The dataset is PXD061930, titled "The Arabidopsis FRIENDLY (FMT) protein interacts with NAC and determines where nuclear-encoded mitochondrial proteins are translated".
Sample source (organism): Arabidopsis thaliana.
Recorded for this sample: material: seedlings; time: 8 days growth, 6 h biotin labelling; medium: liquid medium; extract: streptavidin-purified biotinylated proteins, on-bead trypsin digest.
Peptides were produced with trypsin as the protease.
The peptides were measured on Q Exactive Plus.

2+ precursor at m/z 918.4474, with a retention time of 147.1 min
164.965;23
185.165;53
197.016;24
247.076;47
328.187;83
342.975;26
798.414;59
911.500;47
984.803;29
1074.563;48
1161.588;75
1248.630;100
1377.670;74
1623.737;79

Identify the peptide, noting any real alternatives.
LVDMESSYLTVEFFR
Match probability: 0.99
Competing matches: none

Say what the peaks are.
  798.414 y6
  911.500 y7
  1074.563 y8
  1161.588 y9
  1248.630 y10
  1377.670 y11
  1623.737 y13
  328.187 b3
  185.165 a2
  247.076 int. DM